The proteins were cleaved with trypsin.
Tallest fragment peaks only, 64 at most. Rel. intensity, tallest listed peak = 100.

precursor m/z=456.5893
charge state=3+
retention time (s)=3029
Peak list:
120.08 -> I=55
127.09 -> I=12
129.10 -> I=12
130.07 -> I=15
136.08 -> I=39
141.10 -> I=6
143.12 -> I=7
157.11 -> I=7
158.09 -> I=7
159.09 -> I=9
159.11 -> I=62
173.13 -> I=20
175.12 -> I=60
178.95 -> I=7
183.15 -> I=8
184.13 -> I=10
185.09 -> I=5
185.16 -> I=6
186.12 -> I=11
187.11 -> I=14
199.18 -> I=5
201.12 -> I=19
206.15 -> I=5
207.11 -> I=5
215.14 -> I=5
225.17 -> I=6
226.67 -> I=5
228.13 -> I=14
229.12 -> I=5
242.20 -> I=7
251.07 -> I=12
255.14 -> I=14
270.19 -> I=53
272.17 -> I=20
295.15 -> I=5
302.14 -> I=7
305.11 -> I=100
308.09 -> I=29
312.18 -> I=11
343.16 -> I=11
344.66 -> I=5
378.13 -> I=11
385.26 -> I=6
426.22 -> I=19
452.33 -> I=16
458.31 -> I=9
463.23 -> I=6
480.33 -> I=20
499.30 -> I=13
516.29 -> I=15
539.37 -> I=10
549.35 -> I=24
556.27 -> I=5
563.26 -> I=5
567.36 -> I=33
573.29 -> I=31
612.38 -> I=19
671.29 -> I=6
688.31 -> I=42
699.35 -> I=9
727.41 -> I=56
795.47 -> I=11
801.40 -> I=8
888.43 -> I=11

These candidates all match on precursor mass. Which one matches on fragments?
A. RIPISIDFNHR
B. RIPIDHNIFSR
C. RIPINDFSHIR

Answer: A (RIPISIDFNHR). Matching b and y ions: 13 for A, 5 for B and 5 for C.

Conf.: 0.99
Peak identities:
y1 175.12
Imm-F 120.08
b2 270.19
y5 688.31
b5 567.36
y4 573.29
b5-18 549.35
b4 480.33
y3 426.22
a4 452.33
b2-17^2+ 127.09
y2 312.18
b7 795.47
y7 888.43
a5 539.37
b3^2+ 184.13
y6 801.40
y1-17 158.09
a2 242.20
y1-18 157.11
y5-17 671.29
y5^2+ 344.66
y4-17 556.27
y2-17 295.15